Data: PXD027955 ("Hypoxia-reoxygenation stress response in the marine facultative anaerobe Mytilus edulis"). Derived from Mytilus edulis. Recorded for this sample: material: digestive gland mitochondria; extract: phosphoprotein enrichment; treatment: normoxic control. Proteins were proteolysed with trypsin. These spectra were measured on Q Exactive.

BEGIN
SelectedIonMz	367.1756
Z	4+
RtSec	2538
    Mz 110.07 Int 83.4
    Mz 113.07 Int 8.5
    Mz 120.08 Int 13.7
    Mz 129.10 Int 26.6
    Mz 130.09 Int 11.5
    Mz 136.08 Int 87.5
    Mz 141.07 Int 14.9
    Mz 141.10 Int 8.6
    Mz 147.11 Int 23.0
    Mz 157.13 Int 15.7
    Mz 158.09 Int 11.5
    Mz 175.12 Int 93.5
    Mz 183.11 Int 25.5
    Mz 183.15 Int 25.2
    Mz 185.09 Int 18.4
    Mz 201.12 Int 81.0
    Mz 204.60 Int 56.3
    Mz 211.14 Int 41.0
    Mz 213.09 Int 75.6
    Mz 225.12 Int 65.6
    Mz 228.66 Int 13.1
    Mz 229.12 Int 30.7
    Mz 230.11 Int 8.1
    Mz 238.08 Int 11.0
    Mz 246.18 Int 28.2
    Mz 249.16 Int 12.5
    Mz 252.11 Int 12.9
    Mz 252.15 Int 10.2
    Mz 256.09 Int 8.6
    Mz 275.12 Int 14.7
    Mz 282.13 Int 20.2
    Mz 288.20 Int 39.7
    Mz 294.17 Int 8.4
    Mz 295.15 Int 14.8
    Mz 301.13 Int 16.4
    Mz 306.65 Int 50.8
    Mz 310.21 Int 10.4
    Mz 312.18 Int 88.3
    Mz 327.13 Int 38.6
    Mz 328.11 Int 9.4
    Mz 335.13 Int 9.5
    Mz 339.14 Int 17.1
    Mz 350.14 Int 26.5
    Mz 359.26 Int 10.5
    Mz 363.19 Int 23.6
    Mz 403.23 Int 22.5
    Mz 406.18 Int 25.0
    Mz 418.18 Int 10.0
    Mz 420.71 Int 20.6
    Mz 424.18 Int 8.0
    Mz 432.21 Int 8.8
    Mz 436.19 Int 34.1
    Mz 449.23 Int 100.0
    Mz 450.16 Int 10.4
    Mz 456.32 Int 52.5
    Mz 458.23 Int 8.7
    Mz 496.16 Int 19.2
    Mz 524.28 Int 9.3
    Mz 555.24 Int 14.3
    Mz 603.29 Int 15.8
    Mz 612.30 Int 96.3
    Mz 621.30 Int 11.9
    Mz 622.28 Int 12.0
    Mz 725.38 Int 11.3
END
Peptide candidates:
1. LDPDNADIYHHR (0.99)
Modifications: none | Calculated monoisotopic mass: 1464.6746 Da | Precursor mass error: -0.9 ppm | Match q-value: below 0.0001 | Neutral mass: 1464.673 Da | Stretches of unproven order: L1-D2, P3-N5
Annotation: imm. H at 110.07, imm. Y at 136.08, y1-NH3 at 158.09, y1 at 175.12, DP-CO internal at 185.09, a2 at 201.12, DP internal at 213.09, y3²⁺ at 225.12, b2 at 229.12, HH internal at 275.12, y2-H2O at 294.17, y2-NH3 at 295.15, YH internal at 301.13, y4²⁺ at 306.65, y2 at 312.18, PDN internal at 327.13, y5²⁺ at 363.19, y6²⁺ at 420.71, y3-NH3 at 432.21, y3 at 449.23, b5 at 555.24, y4 at 612.30, y5 at 725.38